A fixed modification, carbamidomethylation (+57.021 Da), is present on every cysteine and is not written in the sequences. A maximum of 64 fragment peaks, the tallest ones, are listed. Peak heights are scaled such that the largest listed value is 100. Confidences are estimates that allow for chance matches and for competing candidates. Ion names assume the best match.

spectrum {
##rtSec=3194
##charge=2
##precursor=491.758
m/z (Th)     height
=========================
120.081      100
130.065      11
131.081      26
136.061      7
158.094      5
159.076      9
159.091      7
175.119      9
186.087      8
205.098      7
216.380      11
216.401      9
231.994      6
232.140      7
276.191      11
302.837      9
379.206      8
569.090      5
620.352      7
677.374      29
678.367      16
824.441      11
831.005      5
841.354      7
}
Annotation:
ion	m/z
imm F	120.081
a2	131.081
y1-17	158.094
b2	159.076
y1	175.119
internal-GQ	186.087
internal-FG	205.098
y2	232.140
y3	379.206
y5	620.352
y6	677.374
y7	824.441
Ranking:
- SAFGQLFGR (confidence 0.99)
Share of listed intensity explained: 68%; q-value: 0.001; Source protein: SCP domain-containing protein (PROFUN_11527, A0A2P6NA20); Location: 639-647; Organism: Planoprotostelium fungivorum; Observed mass: 981.501 Da; Order not fixed by the main ion series: S1-A2, Q5-L6

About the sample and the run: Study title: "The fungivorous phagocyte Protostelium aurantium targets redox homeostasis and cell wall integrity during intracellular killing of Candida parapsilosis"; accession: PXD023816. Organisms in this study: Lodderomyces parapsilosis and Planoprotostelium fungivorum. The study examines how the fungivorous amoeba Protostelium aurantium kills the pathogenic yeast Candida parapsilosis. Intracellular vesicles (cytoplasmic granules) of amoebae fed on C. parapsilosis were isolated, acid-extracted and analysed by proteomics to identify fungolytic vesicular proteins. Sample details: material: amoeba trophozoite cytoplasmic granules; medium: 2 mM phosphate buffer with Candida parapsilosis as food; extract: 2% acetic acid extract of membrane pellet, 10 kDa concentrated. Protease: trypsin. For these measurements the instrument was Q Exactive HF.